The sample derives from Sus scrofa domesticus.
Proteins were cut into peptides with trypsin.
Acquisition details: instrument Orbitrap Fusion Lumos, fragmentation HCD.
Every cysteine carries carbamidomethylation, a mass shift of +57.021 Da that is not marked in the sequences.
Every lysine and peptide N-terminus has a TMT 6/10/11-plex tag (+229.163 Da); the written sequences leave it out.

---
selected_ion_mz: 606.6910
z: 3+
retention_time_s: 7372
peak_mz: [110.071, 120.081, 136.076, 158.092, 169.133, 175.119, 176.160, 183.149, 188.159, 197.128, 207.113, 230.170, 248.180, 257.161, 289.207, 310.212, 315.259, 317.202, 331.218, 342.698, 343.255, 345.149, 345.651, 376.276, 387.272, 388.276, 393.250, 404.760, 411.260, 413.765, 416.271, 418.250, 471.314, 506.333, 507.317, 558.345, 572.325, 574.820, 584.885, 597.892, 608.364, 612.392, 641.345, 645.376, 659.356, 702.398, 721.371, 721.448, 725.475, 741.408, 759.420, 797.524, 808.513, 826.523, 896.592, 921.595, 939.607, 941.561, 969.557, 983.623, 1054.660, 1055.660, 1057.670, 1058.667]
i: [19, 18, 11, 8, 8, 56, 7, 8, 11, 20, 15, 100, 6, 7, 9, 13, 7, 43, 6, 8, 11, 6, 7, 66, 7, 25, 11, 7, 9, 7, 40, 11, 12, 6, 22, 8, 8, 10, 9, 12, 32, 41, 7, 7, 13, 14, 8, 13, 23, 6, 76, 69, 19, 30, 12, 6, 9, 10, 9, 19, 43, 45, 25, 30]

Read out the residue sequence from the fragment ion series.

The precursor sits at m/z 606.6910 with charge 3+, so the neutral mass is 1817.051 Da.

y ladder (C-terminus first), start = water + proton (19.018):
y1 376.276: +357.258 = K(+229.16)
y2 507.317: +131.041 = M
y3 608.364: +101.047 = T
y4 721.448: +113.084 = L/I
Interval from the last y ion to the full peptide (MH+): 1096.61 = a gap (residues unknown)

The b ions, taken from the N-terminus, build up from a proton (1.007):
b1 343.255: +342.248 = L/I with the terminal +229.16
b2 471.314: +128.059 = Q
b3 558.345: +87.031 = S
b4 645.376: +87.031 = S
b5 702.398: +57.022 = G
b6 759.420: +57.022 = G
b8 969.557: +210.137 = maybe L/I + P; order not shown

Given the precursor mass, the b ion at 969.557 and the y ion at 721.448 break bonds that are 128.06 apart: Q

Partial sequence: LQSSGG[gap 210.137]QLTMK. Mass does not tell L from I, so L stands for either.

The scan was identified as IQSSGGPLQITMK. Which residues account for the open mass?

210.137: PL, 210.137 by calculation
Its calculated mass is 1817.049 Da, and the precursor gives 1817.051.

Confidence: near certain
Fragment ions: 230.17 is whole tag; 315.26 is a1; 343.26 is b1; 376.28 is y1; 471.31 is b2; 507.32 is y2; 558.35 is b3; 608.36 is y3; 645.38 is b4; 702.40 is b5; 721.45 is y4; 741.41 is b6-H2O; 759.42 is b6; 941.56 is a8; 969.56 is b8